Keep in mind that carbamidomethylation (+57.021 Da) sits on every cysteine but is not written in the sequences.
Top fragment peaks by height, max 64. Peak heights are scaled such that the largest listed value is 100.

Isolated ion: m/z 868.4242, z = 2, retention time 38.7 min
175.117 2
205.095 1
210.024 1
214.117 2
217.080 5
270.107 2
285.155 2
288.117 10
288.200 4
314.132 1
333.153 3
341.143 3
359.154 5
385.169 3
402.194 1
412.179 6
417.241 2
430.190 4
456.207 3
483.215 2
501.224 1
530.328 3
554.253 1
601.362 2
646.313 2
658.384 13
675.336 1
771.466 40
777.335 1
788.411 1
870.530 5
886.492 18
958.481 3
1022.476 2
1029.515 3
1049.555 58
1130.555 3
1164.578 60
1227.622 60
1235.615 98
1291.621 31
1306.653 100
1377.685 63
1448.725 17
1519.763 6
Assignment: SEAAAAADYDLGALEIR
Confidence: 0.99
PTMs: none; Chemical formula: C74H118N20O28; Calculated mass: 1734.8424 Da; Share of listed intensity explained: 81%; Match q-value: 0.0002
Fragment matches:
* 175.117 = y1
* 288.200 = y2
* 417.241 = y3
* 530.328 = y4
* 601.362 = y5
* 658.384 = y6
* 771.466 = y7
* 886.492 = y8
* 1049.555 = y9
* 1164.578 = y10
* 1235.615 = y11
* 1306.653 = y12
* 1377.685 = y13
* 1448.725 = y14
* 1519.763 = y15
* 217.080 = b2
* 288.117 = b3
* 359.154 = b4
* 430.190 = b5
* 501.224 = b6
* 270.107 = b3-18
* 341.143 = b4-18
* 412.179 = b5-18
* 483.215 = b6-18
* 554.253 = b7-18
* 402.194 = a5
* 214.117 = int(AAA)
* 285.155 = int(AAAA)

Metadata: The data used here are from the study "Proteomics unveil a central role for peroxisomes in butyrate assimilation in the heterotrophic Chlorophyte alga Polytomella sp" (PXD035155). Taxon: Polytomella sp. SAG 198.80. Conditions of this sample: strain: SAG 198.80; material: cells; medium: HAP medium with acetate (1 gC/L); time: exponential growth phase. Proteolysis: trypsin. Mass spectrometer: Q Exactive HF.